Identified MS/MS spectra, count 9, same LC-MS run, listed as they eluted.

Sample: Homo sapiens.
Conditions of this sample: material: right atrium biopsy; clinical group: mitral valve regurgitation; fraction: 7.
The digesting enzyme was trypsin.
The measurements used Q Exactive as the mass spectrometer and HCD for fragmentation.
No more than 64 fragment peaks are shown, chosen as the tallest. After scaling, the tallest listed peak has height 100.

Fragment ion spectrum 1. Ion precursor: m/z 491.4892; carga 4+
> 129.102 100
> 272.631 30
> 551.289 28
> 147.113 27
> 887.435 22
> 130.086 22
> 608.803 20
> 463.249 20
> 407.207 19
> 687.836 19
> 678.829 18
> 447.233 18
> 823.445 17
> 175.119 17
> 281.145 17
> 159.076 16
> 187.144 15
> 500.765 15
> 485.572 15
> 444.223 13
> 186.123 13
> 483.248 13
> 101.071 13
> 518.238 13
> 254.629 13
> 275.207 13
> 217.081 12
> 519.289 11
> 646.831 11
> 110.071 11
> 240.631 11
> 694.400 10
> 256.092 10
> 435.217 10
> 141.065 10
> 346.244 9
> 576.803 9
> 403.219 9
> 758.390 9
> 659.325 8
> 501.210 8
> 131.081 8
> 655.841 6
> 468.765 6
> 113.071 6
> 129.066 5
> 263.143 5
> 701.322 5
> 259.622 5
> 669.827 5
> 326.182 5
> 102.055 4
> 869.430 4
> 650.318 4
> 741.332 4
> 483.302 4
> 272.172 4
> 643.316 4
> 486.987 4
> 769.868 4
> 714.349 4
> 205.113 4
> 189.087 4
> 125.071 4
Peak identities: y1+ = 147.11 | y2+ = 275.21 | y3+ = 346.24 | y4+ = 483.30 | y6+ = 758.39 | y7+ = 887.44 | y7++ = 444.22 | y8++ = 500.77 | y9++ = 551.29 | y10++ = 608.80 | y11++ = 659.33 | y12++ = 687.84 | b2+ = 186.12 | b5+ = 518.24 | b5++ = 259.62 | y1-H2O+ = 129.10 | y1-NH3+ = 130.09 | y6-CH4SO+ = 694.40 | y7-CH4SO+ = 823.45 | y7-H2O+ = 869.43 | y7-H2O++ = 435.22 | y8-CH4SO++ = 468.77 | y9-CH4SO++ = 519.29 | y10-CH4SO++ = 576.80 | y11-H2O++ = 650.32 | y12-CH4SO++ = 655.84 | y12-H2O++ = 678.83 | y13-H2O++ = 714.35 | b3-H2O++ = 113.07 | b4-CH4SO+ = 326.18 | b5-NH3+ = 501.21 | precursor-H2O++++ = 486.99 | imm Q = 101.07 | imm E = 102.06 | imm H = 110.07
Possible sequences:
1. GKGM(+15.99)QAGTDTLEM(+15.99)QHAKK - almost certain
Modifications: oxidation on M4 and oxidation on M13 | Precursor mass error: -1.1 ppm | Intensity explained: 61%

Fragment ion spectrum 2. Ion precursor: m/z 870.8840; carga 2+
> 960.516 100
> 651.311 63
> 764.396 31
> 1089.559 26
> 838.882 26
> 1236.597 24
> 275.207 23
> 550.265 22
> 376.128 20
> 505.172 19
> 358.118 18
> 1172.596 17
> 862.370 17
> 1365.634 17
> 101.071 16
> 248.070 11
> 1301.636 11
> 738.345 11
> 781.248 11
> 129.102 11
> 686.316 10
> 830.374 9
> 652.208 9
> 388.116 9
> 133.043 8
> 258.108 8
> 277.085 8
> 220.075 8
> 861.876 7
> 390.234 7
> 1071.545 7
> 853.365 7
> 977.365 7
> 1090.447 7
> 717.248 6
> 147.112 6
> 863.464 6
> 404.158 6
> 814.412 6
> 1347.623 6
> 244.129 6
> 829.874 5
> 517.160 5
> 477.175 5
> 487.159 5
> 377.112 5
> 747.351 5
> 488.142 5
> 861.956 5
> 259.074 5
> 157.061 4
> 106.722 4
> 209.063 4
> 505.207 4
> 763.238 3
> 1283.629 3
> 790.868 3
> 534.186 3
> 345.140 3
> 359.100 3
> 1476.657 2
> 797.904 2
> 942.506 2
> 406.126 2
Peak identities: y1+ = 147.11 | y2+ = 275.21 | y3+ = 390.23 | y4+ = 550.27 | y5+ = 651.31 | y6+ = 764.40 | y7+ = 863.46 | y8+ = 960.52 | y9+ = 1089.56 | y10+ = 1236.60 | y11+ = 1365.63 | y12++ = 747.35 | y13++ = 790.87 | b2+ = 248.07 | b3+ = 376.13 | b4+ = 505.17 | b5+ = 652.21 | b6+ = 781.25 | b8+ = 977.37 | b9+ = 1090.45 | y1-H2O+ = 129.10 | y8-H2O+ = 942.51 | y9-H2O+ = 1071.55 | y10-CH4SO+ = 1172.60 | y11-CH4SO+ = 1301.64 | y11-H2O+ = 1347.62 | y12-NH3+ = 1476.66 | y12-H2O++ = 738.35 | b3-H2O+ = 358.12 | b3-NH3+ = 359.10 | b4-H2O+ = 487.16 | b4-NH3+ = 488.14 | b6-CH4SO+ = 717.25 | b6-H2O+ = 763.24 | a1+ = 133.04 | a2+ = 220.08 | a4+ = 477.18 | precursor-CH4SO++ = 838.88 | precursor-H2O++ = 861.88 | precursor-NH3++ = 862.37 | internal-DK = 244.13 | internal-QE = 258.11 | internal-EM(+15.99)-H2O = 259.07 | internal-EM(+15.99) = 277.09 | internal-SQE = 345.14 | internal-TC(+57.02)D = 377.11 | internal-EM(+15.99)E-H2O = 388.12 | internal-C(+57.02)DK = 404.16 | internal-EM(+15.99)E = 406.13 | internal-TC(+57.02)DK = 505.21 | internal-QEM(+15.99)E = 534.19 | internal-PVITC(+57.02)D = 686.32 | imm Q = 101.07
Possible sequences:
1. C(+57.02)SQEM(+15.99)EPVITC(+57.02)DKK - almost certain
Modifications: carbamidomethylation on C1, oxidation on M5 and carbamidomethylation on C11 | Precursor mass error: +0.3 ppm | Intensity explained: 93%

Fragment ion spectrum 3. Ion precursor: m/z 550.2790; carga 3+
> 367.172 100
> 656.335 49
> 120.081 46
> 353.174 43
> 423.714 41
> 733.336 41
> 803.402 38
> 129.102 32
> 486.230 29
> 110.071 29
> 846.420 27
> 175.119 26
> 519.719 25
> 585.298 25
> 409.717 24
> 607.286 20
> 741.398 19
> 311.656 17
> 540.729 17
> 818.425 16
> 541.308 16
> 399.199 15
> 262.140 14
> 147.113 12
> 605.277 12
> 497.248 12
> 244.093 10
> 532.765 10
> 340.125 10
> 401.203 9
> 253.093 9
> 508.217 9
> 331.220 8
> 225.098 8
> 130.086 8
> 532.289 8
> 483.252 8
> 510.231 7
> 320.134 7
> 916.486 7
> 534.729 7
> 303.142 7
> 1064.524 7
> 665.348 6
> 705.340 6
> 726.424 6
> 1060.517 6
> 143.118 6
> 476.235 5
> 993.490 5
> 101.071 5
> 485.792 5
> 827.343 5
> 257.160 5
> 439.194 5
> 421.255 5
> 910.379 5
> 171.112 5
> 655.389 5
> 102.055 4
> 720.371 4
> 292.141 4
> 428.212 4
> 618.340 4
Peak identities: y1+ = 147.11 | y2+ = 262.14 | y3+ = 399.20 | y4+ = 486.23 | y5+ = 585.30 | y6+ = 656.34 | y7+ = 803.40 | y8+ = 916.49 | y11++ = 665.35 | b3+ = 320.13 | b4+ = 476.24 | b5+ = 605.28 | b5++ = 303.14 | b6+ = 733.34 | b6++ = 367.17 | b7+ = 846.42 | b7++ = 423.71 | b8+ = 993.49 | b8++ = 497.25 | b9+ = 1064.52 | b9++ = 532.77 | y1-H2O+ = 129.10 | y1-NH3+ = 130.09 | a3+ = 292.14 | a6+ = 705.34 | a7+ = 818.43 | internal-AV-CO = 143.12 | internal-AV = 171.11 | internal-SH = 225.10 | internal-HD = 253.09 | internal-SHD = 340.13 | internal-VSHD = 439.19 | imm Q = 101.07 | imm E = 102.06 | imm H = 110.07 | imm F = 120.08
Possible sequences:
1. (-17.03)-QAHREQLFAVSHDK - almost certain
Modifications: cyclisation to pyroglutamate on the N-terminus | Precursor mass error: +2.1 ppm | Intensity explained: 67%
Probable co-eluting peptide: FNAHGDANTIVC(+57.02)NSK, charge 3, m/z 549.92; its peaks: y4+ = 508.22 | y5+ = 607.29 | y6+ = 720.37 | b8+ = 827.34

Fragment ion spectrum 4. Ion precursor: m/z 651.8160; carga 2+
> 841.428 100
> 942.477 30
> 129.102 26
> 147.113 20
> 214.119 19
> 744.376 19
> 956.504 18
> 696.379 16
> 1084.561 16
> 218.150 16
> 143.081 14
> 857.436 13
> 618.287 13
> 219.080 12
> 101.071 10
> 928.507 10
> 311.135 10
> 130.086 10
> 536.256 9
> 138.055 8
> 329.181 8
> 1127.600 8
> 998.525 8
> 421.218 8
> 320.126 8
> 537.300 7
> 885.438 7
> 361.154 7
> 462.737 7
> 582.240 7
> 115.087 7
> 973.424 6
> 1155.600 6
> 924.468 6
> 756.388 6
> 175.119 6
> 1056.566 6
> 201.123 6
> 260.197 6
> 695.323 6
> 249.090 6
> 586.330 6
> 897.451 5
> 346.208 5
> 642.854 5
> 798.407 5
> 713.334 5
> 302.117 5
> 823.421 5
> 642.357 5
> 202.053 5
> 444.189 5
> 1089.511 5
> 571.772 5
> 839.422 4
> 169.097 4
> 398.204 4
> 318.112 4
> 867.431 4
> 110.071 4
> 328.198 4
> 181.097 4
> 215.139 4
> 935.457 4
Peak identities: y1+ = 147.11 | y2+ = 260.20 | y6+ = 744.38 | y7+ = 841.43 | y7++ = 421.22 | y8+ = 942.48 | y9+ = 1089.51 | b2+ = 143.08 | b3+ = 214.12 | b4+ = 361.15 | y1-H2O+ = 129.10 | y1-NH3+ = 130.09 | y7-H2O+ = 823.42 | y8-H2O+ = 924.47 | y8-H2O++ = 462.74 | y9-H2O++ = 536.26 | y10-H2O++ = 571.77 | b5-CH4SO+ = 398.20 | b5-H2O+ = 444.19 | a2+ = 115.09 | internal-AM(+15.99) = 219.08 | internal-M(+15.99)T = 249.09 | internal-AM(+15.99)T-H2O = 302.12 | internal-AM(+15.99)T = 320.13 | internal-PPEEE = 582.24 | internal-PPEEEL = 695.32
Possible sequences:
1. AAAM(+15.99)TPPEEELK - almost certain
Modifications: oxidation on M4 | Precursor mass error: +0.1 ppm | Intensity explained: 55%

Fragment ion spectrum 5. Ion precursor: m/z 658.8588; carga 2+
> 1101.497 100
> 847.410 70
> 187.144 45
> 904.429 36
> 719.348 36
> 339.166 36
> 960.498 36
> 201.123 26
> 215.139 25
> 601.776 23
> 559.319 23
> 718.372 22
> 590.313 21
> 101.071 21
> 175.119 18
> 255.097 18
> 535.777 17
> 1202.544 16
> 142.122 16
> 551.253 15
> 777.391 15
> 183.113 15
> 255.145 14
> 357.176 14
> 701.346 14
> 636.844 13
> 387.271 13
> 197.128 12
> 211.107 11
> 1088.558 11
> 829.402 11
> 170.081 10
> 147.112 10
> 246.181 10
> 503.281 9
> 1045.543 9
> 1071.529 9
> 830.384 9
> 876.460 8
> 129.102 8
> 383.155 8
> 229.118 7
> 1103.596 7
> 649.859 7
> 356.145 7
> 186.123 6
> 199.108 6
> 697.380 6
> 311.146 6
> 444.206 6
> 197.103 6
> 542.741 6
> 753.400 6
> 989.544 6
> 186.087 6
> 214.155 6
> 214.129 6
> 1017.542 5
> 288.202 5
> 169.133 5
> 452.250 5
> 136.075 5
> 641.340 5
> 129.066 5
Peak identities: y1+ = 175.12 | y7+ = 777.39 | y8+ = 876.46 | y9+ = 989.54 | y10+ = 1103.60 | b2+ = 214.13 | b10+ = 1045.54 | y2-NH3+ = 255.15 | b2-NH3+ = 197.10 | b3-NH3+ = 311.15 | precursor-H2O++ = 649.86
Possible sequences:
1. GRNLVTMTTAPR - highly likely
Modifications: none | Precursor mass error: -0.0 ppm | Intensity explained: 10%

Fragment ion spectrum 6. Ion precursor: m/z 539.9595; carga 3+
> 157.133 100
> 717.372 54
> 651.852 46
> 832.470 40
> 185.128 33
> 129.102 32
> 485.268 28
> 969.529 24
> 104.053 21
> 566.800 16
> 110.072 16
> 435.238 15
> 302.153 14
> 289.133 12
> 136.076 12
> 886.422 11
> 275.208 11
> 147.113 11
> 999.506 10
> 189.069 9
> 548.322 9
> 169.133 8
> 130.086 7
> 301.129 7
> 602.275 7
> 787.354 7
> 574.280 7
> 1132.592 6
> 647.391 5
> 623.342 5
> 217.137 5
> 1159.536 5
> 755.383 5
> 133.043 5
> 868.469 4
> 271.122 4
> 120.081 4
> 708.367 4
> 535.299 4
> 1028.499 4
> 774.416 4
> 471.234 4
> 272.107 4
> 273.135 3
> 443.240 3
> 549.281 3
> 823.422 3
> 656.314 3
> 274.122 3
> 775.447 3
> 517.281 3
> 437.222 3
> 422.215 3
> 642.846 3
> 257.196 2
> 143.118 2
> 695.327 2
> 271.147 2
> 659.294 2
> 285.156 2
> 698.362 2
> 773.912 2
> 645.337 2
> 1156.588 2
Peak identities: y1+ = 147.11 | y2+ = 275.21 | y3+ = 435.24 | y4+ = 548.32 | y5+ = 647.39 | y6+ = 775.45 | y7+ = 832.47 | y8+ = 969.53 | y8++ = 485.27 | y9+ = 1132.59 | y9++ = 566.80 | y10++ = 623.34 | y11++ = 651.85 | y12++ = 717.37 | y13++ = 773.91 | b2+ = 185.13 | b8++ = 422.22 | y1-H2O+ = 129.10 | y1-NH3+ = 130.09 | y2-H2O+ = 257.20 | a2+ = 157.13 | internal-MG = 189.07 | internal-YH-CO = 273.14 | internal-LC(+57.02) = 274.12 | internal-GQV = 285.16 | internal-C(+57.02)K = 289.13 | internal-YH = 301.13 | internal-LMG = 302.15 | internal-GLYH = 471.23 | imm M = 104.05 | imm H = 110.07 | imm C(cam) = 133.04 | imm Y = 136.08 | y13++ isotope = 774.42
Possible sequences:
1. ALMGLYHGQVLC(+57.02)KK - almost certain
Modifications: carbamidomethylation on C12 | Precursor mass error: +2.2 ppm | Intensity explained: 81%

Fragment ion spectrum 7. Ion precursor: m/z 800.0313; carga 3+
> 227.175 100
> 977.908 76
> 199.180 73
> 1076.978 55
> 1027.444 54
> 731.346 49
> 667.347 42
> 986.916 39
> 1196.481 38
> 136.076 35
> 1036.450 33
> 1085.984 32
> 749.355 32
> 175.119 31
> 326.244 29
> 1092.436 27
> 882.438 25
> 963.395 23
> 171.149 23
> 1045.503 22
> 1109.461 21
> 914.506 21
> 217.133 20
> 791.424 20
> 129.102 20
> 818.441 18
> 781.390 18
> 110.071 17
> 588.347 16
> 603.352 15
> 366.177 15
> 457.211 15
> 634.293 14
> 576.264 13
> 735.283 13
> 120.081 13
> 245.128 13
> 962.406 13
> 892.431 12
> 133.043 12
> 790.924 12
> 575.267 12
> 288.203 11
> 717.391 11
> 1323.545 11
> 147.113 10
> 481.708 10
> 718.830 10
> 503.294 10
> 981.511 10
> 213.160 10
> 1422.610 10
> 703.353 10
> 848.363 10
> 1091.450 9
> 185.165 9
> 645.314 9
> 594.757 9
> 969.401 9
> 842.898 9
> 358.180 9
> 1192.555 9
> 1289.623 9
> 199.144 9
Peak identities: y1+ = 147.11 | y3+ = 457.21 | y5+ = 667.35 | y6+ = 781.39 | y7+ = 882.44 | y8+ = 1045.50 | y10+ = 1289.62 | y10++ = 645.31 | b9+ = 1109.46 | y1-H2O+ = 129.10 | y5-CH4SO+ = 603.35 | y6-CH4SO+ = 717.39 | y7-CH4SO+ = 818.44 | b6-NH3+ = 735.28 | b7-NH3+ = 848.36 | b8-H2O+ = 962.41 | b8-NH3+ = 963.40 | b8-H2O++ = 481.71 | b9-H2O+ = 1091.45 | b9-NH3+ = 1092.44 | b10-H2O++ = 594.76 | b17-NH3++ = 1036.45 | internal-PIM(+15.99) = 358.18 | imm H = 110.07 | imm F = 120.08 | imm Y = 136.08
Possible sequences:
1. QWGHNELDEPFYTNPIM(+15.99)YK - highly likely
Modifications: oxidation on M17 | Precursor mass error: -0.6 ppm | Intensity explained: 33%

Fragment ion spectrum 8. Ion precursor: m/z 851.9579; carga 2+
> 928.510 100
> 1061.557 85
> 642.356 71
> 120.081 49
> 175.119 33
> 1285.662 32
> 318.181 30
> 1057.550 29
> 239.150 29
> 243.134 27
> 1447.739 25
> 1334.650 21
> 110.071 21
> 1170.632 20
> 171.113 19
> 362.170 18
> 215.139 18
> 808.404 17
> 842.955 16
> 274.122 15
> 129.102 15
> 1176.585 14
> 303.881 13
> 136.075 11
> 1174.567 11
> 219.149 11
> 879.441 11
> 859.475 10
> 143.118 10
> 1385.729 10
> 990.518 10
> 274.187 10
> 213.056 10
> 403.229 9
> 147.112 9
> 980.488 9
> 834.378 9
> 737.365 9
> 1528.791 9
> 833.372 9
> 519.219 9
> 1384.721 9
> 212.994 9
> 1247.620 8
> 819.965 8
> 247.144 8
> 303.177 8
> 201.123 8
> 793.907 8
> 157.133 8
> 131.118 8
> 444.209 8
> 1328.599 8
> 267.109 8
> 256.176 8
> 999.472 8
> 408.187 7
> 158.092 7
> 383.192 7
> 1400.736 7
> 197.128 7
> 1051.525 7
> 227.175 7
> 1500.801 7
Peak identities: y1+ = 175.12 | y3+ = 303.18 | y8+ = 859.48 | y9+ = 990.52 | y10+ = 1061.56 | y11+ = 1176.59 | y12+ = 1247.62 | y13+ = 1334.65 | y14+ = 1447.74 | b2+ = 256.18 | b6+ = 642.36 | b11+ = 1174.57 | b13+ = 1400.74 | b15+ = 1528.79 | y1-NH3+ = 158.09 | y15-NH3++ = 793.91 | b2-NH3+ = 239.15 | a15+ = 1500.80 | precursor-H2O++ = 842.96
Possible sequences:
1. VRISADAMMQALLGAR - almost certain
Modifications: none | Precursor mass error: -0.3 ppm | Intensity explained: 36%
Probable co-eluting peptide: AVFVDLEPTVIDEVR, charge 2, m/z 851.46; its peaks: b2+ = 171.11 | y2+ = 274.19 | b3+ = 318.18 | y3+ = 403.23 | y8+ = 928.51 | y9+ = 1057.55 | y10+ = 1170.63 | y11+ = 1285.66 | y12+ = 1384.72

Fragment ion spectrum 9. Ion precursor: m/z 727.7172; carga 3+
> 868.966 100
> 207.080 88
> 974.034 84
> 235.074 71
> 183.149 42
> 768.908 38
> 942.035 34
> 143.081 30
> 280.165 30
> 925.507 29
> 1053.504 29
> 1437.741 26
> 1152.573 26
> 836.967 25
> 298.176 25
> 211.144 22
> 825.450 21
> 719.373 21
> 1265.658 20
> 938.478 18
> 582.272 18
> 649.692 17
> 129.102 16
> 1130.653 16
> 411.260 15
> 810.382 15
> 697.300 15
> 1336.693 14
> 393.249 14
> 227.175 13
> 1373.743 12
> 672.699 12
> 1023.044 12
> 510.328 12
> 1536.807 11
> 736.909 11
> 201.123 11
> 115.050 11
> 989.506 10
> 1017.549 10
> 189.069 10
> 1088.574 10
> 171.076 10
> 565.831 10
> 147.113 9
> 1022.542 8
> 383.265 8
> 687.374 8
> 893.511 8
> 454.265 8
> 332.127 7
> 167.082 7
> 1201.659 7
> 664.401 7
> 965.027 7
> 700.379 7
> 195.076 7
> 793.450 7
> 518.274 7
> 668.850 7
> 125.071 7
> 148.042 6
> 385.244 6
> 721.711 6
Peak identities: y1+ = 147.11 | y4+ = 582.27 | y5+ = 697.30 | y6+ = 810.38 | y7+ = 938.48 | y8+ = 1053.50 | y9+ = 1152.57 | y10+ = 1265.66 | y11+ = 1336.69 | y11++ = 668.85 | y12+ = 1437.74 | y12++ = 719.37 | y13+ = 1536.81 | y13++ = 768.91 | y14++ = 825.45 | y15++ = 868.97 | y16++ = 925.51 | y17++ = 974.03 | y17+++ = 649.69 | y18++ = 1017.55 | b2+ = 235.07 | b3+ = 332.13 | y1-H2O+ = 129.10 | y4-CH4SO+ = 518.27 | y8-CH4SO+ = 989.51 | y9-CH4SO+ = 1088.57 | y10-CH4SO+ = 1201.66 | y12-CH4SO+ = 1373.74 | y12-CH4SO++ = 687.37 | y13-CH4SO++ = 736.91 | y14-CH4SO++ = 793.45 | y15-CH4SO++ = 836.97 | y16-CH4SO++ = 893.51 | y17-CH4SO++ = 942.04 | y17-H2O++ = 965.03 | b2-CH4SO+ = 171.08 | a2+ = 207.08 | precursor-H2O+++ = 721.71 | internal-PL-CO = 183.15 | internal-LS = 201.12 | internal-PL = 211.14 | internal-SPL-H2O = 280.17 | internal-SPL = 298.18 | internal-IVTA = 385.24 | internal-PLSI = 411.26 | internal-PLSIV = 510.33
Possible sequences:
1. M(+15.99)SPLSIVTALVDKIDM(+15.99)C(+57.02)KK - almost certain
Modifications: oxidation on M1, oxidation on M16 and carbamidomethylation on C17 | Precursor mass error: +2.0 ppm | Intensity explained: 84%